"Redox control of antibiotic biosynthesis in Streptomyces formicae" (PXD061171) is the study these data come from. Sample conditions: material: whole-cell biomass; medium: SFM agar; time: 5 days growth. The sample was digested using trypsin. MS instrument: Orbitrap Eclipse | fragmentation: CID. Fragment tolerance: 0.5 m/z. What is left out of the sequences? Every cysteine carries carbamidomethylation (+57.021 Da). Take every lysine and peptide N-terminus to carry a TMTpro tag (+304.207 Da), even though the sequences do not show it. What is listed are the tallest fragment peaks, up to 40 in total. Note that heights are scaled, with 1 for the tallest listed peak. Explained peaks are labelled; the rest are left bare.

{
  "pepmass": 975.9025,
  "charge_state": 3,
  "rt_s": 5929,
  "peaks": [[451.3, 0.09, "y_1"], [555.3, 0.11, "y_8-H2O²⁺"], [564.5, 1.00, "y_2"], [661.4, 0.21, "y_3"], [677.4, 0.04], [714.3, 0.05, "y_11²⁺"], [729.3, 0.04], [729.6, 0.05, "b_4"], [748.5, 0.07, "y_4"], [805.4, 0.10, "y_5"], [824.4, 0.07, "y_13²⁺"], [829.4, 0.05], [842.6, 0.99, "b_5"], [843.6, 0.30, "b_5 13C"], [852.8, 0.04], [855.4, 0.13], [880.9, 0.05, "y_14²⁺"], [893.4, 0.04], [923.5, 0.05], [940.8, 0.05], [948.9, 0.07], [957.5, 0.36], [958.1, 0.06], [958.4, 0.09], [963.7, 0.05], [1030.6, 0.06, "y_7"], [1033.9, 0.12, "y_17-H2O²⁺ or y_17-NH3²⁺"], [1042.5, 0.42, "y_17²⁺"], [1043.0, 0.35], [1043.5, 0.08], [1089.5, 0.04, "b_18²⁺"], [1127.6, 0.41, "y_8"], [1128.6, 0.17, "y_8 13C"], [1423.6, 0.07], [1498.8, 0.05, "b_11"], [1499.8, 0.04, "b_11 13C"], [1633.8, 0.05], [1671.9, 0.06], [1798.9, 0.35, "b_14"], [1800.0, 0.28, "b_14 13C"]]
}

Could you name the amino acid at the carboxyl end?
K = lysine.

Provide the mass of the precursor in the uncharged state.
Applying (m/z − 1.00728) × 3 yields 2924.686 Da.

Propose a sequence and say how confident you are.
VLIVIPPELGYGDQPPQGSPIK
Reliability: 99%

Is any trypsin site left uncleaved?
Zero missed sites.

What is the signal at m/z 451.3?
The signal at m/z 451.3 is annotated y_1: the last residue (K), charge 1+.

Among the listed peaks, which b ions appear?
b4, b5, b11, b14 and b18.